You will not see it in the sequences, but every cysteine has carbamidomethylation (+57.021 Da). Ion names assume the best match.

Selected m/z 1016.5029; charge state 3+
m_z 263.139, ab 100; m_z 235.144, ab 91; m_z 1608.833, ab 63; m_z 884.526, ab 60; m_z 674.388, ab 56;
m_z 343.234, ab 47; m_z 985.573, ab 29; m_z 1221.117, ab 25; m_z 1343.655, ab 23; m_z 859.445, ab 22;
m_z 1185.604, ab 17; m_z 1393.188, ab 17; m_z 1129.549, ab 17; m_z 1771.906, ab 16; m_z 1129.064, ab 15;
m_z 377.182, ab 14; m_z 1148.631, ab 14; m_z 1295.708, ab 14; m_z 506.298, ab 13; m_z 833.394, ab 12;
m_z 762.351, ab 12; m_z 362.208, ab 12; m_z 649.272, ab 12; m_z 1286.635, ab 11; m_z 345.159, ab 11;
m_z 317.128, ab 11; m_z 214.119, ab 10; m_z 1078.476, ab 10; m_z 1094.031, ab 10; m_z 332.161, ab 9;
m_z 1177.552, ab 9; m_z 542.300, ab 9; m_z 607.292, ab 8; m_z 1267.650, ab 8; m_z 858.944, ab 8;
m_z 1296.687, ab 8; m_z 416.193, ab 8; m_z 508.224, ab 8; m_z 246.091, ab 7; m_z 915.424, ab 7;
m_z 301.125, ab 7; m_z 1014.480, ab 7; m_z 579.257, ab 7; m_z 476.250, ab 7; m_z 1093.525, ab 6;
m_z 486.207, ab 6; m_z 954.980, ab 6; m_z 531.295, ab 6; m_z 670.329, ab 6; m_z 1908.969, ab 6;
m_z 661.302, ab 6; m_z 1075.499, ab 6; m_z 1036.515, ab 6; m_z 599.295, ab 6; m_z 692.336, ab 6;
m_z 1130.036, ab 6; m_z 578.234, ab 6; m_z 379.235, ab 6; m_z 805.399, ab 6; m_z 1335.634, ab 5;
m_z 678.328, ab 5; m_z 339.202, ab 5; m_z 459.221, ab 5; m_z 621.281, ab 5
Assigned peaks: 343.234 [y3 +PVK], 506.298 [y4 +Y], 674.388 [y6 +PA], 884.526 [y8 +PL], 985.573 [y9 +T], 1148.631 [y10 +Y], 1295.708 [y11 +F], 1608.833 [y14 +PTD], 1771.906 [y15 +Y], 1908.969 [y16 +H], 954.980 [y16++], 1036.515 [y17++ +Y], 1129.064 [y19++ +AN], 1185.604 [y20++ +L], 1221.117 [y21++ +A], 1286.635 [y22++ +M], 1343.655 [y23++ +N], 1393.188 [y24++ +V], 263.139 [b2 +VY], 362.208 [b3 +V], 476.250 [b4 +N], 607.292 [b5 +M], 678.328 [b6 +A], 459.221 [b4-NH3], 661.302 [b6-NH3], 235.144 [a2], 214.119 [internal VN], 246.091 [internal NM], 317.128 [internal NMA], 332.161 [internal PAY], 345.159 [internal VNM], 377.182 [internal YVN], 379.235 [internal PLPA], 416.193 [internal VNMA], 486.207 [internal ANYH], 508.224 [internal YVNM], 542.300 [internal PLPAY], 578.234 [internal NYHY]
Assignment: VYVNMALANYHYPTDFYTPLPAYPVK (prob. 0.99)
Monoisotopic mass: 3046.4939 Da; Share of listed intensity explained: 78%; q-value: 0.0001; Protein's organism: Psylliodes chrysocephalus; Precursor neutral mass: 3046.487 Da

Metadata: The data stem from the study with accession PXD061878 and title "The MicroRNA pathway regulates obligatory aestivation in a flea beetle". The sample derives from Psylliodes chrysocephalus. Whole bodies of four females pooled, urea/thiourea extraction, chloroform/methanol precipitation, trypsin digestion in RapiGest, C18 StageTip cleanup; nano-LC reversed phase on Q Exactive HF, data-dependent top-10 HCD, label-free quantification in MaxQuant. Experimental condition: material: whole body, adult females (pool of 4). Proteins were subjected to digestion with trypsin. Tandem mass spectra were obtained by HCD.